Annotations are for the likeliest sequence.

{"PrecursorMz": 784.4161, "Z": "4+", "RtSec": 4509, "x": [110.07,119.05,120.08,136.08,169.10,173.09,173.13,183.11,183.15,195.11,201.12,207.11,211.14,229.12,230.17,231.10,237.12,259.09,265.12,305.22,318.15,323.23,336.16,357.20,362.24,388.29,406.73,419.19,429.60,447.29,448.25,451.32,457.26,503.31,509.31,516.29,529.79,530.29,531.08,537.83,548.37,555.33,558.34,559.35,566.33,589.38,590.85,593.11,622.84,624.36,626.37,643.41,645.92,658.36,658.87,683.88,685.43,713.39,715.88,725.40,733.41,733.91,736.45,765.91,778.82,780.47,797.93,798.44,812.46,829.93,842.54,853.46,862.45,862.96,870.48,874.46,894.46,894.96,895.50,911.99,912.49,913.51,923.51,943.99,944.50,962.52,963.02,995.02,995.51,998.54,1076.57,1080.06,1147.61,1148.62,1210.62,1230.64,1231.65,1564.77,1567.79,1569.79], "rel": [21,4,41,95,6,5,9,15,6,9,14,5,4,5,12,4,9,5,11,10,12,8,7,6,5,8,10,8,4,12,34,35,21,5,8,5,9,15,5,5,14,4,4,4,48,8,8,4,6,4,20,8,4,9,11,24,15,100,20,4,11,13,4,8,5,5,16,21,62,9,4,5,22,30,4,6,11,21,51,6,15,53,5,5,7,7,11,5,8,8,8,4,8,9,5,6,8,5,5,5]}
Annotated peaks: 451.32 = y(1), 685.43 = y(3), 622.84 = y(8)(2+), 658.36 = y(9)(2+), 715.88 = y(10)(2+), 829.93 = y(12)(2+), 894.46 = y(13)(2+), 943.99 = y(14)(2+), 362.24 = b(1), 509.31 = b(2), 566.33 = b(3), 713.39 = b(4), 812.46 = b(5), 913.51 = b(6), 1076.57 = b(7), 1147.61 = b(8), 590.85 = y(8)-CH4SO(2+), 626.37 = y(9)-CH4SO(2+), 683.88 = y(10)-CH4SO(2+), 797.93 = y(12)-CH4SO(2+), 862.45 = y(13)-CH4SO(2+), 911.99 = y(14)-CH4SO(2+), 895.50 = b(6)-H2O, 1230.64 = b(9)-H2O, 173.09 = internal AT, 173.13 = internal VT-CO, 183.11 = internal VT-H2O, 201.12 = internal VT, 229.12 = internal VE, 231.10 = internal EE-CO, 237.12 = internal TY-CO, 259.09 = internal EE, 265.12 = internal TY, 318.15 = internal TYA-H2O, 336.16 = internal TYA, 110.07 = immonium H, 120.08 = immonium F, 136.08 = immonium Y, 305.22 = intact tag, 658.87 = y(9)(2+) 13C, 798.44 = y(12)-CH4SO(2+) 13C, 862.96 = y(13)-CH4SO(2+) 13C, 894.96 = y(13)(2+) 13C, 944.50 = y(14)(2+) 13C, 1148.62 = b(8) 13C, 1231.65 = b(9)-H2O 13C
Proposed sequence: (tmtpro)-GFGFVTYATVEEVDAAM(ox)NARPHK(tmtpro) (high)
Modifications: a TMTpro tag on the N-terminus, oxidation on M17 and a TMTpro tag on K23 | Chemical formula: C128[13C]14H218N32[15N]4O41S | Mass error: +6.4 ppm | Matched intensity: 69% | Bonds covered: 16 of 22 | Residues whose order the peaks leave open: E12-V13, A16-R20, P21-H22

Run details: The sample was sourced from Homo sapiens. The sample: strain: HEC-50B; material: cells; time: 12 days culture; extract: phosphopeptides (Fe-NTA enrichment); mixed conditions: wild type and MAPK14 knockout, 2D monolayer and 3D spheroid; fraction: 1. Digestion was done with trypsin. MS instrument: Orbitrap Exploris 480 | fragmentation: HCD.